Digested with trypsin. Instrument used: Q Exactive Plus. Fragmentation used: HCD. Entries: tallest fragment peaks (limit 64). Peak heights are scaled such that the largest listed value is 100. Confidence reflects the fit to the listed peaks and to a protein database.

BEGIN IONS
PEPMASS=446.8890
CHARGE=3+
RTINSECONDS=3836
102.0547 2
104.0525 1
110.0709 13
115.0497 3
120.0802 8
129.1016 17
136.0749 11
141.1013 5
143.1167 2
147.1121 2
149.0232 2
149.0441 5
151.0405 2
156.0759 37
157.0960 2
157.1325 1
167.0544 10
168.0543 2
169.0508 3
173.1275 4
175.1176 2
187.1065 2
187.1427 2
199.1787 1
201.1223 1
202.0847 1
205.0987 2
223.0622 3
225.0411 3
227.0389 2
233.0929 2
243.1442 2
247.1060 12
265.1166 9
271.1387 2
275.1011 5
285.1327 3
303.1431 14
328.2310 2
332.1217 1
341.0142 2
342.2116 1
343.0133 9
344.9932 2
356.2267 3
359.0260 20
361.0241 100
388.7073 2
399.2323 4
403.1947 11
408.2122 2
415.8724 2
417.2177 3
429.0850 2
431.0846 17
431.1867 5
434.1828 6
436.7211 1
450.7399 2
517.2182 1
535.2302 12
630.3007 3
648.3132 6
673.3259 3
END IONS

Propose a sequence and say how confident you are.
EYGVK(+114.04)LTMFH
Conf.: 0.99

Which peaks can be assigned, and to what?
y1 (156.08) | y2 (303.14) | y3 (434.18) | y4 (535.23) | y5 (648.31) | y2-H2O (285.13) | y4-H2O (517.22) | y5-H2O (630.30) | y6-H2O++ (436.72) | b2-H2O (275.10) | b3-H2O (332.12) | b4-H2O (431.19) | b5-H2O (673.33) | a1 (102.05) | a2 (265.12) | int. GVK(+114.04) (399.23) | immonium M (104.05) | immonium H (110.07) | immonium F (120.08) | immonium Y (136.07)